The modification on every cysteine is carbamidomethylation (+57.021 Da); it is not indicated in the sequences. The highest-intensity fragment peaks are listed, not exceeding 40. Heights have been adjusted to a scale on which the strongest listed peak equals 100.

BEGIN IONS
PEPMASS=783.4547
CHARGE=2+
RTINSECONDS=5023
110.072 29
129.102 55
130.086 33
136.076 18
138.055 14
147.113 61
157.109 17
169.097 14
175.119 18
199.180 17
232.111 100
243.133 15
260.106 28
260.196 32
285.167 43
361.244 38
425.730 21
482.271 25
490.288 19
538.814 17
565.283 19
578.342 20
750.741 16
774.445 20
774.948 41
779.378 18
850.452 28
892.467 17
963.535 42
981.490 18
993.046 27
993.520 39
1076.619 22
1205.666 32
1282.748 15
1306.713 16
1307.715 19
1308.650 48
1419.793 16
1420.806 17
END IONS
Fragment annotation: 129.10 -> y1-18, 130.09 -> y1-17, 147.11 -> y1, 243.13 -> internal LE, 260.20 -> y2, 285.17 -> b2, 361.24 -> y3, 425.73 -> b8(2+), 482.27 -> b9(2+), 490.29 -> y4, 538.81 -> b10(2+), 578.34 -> b5, 774.45 -> precursor-18(2+), 850.45 -> b8, 963.54 -> b9, 1076.62 -> b10, 1205.67 -> b11, 1306.71 -> b12, 1307.72 -> b12 iso1, 1419.79 -> b13, 1420.81 -> b13 iso1
Proposed sequence: RQPPVSQGLLETLK [99%]
Modified residues: none
Elemental formula: C69H120N20O21
Precursor error: +0.7 ppm
Share of listed intensity explained: 54%
Backbone bonds with an ion: 8 of 13
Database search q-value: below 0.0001
Source protein: Sulfate anion transporter 1 (Slc26a1, P58735)
Protein positions: 19-32
Organism: Mus musculus
Precursor neutral mass: 1564.895 Da
Order not fixed by the main ion series: R1-Q2, P3-V5, S6-G8

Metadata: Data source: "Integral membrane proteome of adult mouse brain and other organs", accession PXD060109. organism=Mus musculus. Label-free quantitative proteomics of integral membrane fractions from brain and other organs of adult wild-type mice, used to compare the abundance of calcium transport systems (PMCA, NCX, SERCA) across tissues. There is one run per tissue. The sample: genotype: wild type; material: kidney; extract: integral membrane fraction (carbonate-extracted); time: adult. The proteins had been digested by trypsin.